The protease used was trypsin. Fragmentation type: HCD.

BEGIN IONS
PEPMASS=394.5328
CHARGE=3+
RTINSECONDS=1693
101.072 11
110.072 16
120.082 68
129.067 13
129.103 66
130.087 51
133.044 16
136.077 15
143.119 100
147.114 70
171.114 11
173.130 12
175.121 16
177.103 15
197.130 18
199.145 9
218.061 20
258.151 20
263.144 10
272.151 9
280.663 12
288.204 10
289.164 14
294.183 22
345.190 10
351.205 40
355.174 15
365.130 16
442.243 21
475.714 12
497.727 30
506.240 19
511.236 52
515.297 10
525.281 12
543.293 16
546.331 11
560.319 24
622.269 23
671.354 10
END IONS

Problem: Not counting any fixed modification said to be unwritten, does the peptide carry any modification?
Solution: Yep: carbamidomethylation on C7.

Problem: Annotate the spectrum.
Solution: y1 at 147.114; y2 at 294.183; y3 at 351.205; y4 at 511.236; y8 2+ at 506.240; b2 at 171.114; b4 at 442.243; b5 at 543.293; b5 2+ at 272.151; b6 at 671.354; y1-H2O at 129.103; y1-NH3 at 130.087; y5-NH3 at 622.269; y8-NH3 2+ at 497.727; b5-H2O at 525.281; b5-H2O 2+ at 263.144; a2 at 143.119; a5 at 515.297; int. C(cam)G at 218.061; int. C(cam)GF at 365.130; Q immonium at 101.072; F immonium at 120.082; C(cam) immonium at 133.044

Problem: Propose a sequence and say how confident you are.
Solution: GIRDTQC(cam)GFK
Confidence: very strong